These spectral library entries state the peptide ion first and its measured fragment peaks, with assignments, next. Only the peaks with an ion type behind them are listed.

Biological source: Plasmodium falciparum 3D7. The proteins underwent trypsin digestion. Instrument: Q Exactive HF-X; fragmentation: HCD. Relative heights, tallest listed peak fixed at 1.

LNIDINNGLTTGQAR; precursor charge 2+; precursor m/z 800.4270
175.12,0.10[y1] 200.14,0.17[a2] 211.11,0.11[b2-NH3] 228.13,1.00[b2] 341.22,0.10[b3] 343.16,0.16[int(NID)] 431.24,0.22[y4] 439.22,0.09[b4-NH3] 456.25,0.37[b4] 532.29,0.18[y5]
633.33,0.35[y6] 665.36,0.06[b6-H2O] 683.38,0.10[b6] 746.42,0.12[y7] 803.44,0.34[y8] 900.45,0.03[y9-NH3] 917.48,0.29[y9] 1014.50,0.12[y10-NH3] 1031.52,0.75[y10] 1144.61,0.25[y11]
1241.62,0.02[y12-H2O] 1242.62,0.07[y12-NH3] 1259.64,0.41[y12] 1355.70,0.02[y13-NH3] 1372.72,0.10[y13]
Estimated confidence: 99%

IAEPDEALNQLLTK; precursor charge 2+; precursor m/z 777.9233
129.10,1.00[y1-H2O] 185.13,0.72[b2] 248.16,0.24[y2] 342.13,0.13[int(EPD)] 526.25,0.07[b5] 621.34,0.34[y11++] 716.44,0.20[y6] 829.51,0.21[y7] 900.55,0.18[y8] 1029.59,0.12[y9]
1144.62,0.14[y10] 1224.64,0.06[y11-NH3] 1241.68,0.53[y11]
Estimated confidence: 99%

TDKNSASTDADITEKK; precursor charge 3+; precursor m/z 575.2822
129.10,1.00[y1-H2O] 147.11,0.23[y1] 189.09,0.17[a2] 202.08,0.12[int(NS)] 217.08,0.35[b2] 275.21,0.37[y2] 309.70,0.08[y5++] 386.24,0.12[y3-H2O] 402.73,0.08[y7++] 404.25,0.08[y3]
459.22,0.10[b4] 505.30,0.47[y4] 617.30,0.18[b6] 618.39,0.31[y5] 686.32,0.15[b7-H2O] 687.30,0.08[b7-NH3] 690.34,0.08[y13++] 704.33,0.21[b7] 733.41,0.61[y6] 804.45,0.31[y7]
919.48,0.35[y8] 1020.51,0.13[y9] 1106.47,0.14[b11]
Estimated confidence: 99%